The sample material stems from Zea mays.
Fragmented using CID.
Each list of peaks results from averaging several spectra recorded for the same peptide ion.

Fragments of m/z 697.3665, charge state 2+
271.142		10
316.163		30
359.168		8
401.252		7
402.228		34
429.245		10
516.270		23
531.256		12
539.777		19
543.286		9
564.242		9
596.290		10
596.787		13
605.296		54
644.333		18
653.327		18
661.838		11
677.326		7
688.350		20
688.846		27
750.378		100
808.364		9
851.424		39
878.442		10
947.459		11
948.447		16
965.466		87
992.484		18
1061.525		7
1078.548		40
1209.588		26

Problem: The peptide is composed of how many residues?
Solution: Residue count: 13.

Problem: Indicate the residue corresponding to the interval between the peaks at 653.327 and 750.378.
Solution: The match is proline (P): gap 97.051, residue mass 97.053.

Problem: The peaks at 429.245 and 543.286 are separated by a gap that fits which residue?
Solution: The two peaks differ by 114.041; this matches asparagine (N), residue mass 114.043.

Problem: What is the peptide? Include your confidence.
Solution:
1) AIMINTPHNPTGK 99%

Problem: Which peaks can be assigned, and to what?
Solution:
402.23 y4
516.27 y5
653.33 y6
750.38 y7
851.42 y8
965.47 y9
1078.55 y10
539.78 y10^2
1209.59 y11
605.30 y11^2
661.84 y12^2
316.16 b3
429.25 b4
543.29 b5
644.33 b6
878.44 b8
992.48 b9
947.46 y9-H2O
948.45 y9-NH3
1061.53 y10-NH3
596.29 y11-H2O^2
596.79 y11-NH3^2
401.25 a4
688.35 parent-H2O^2
688.85 parent-NH3^2
359.17 internal MIN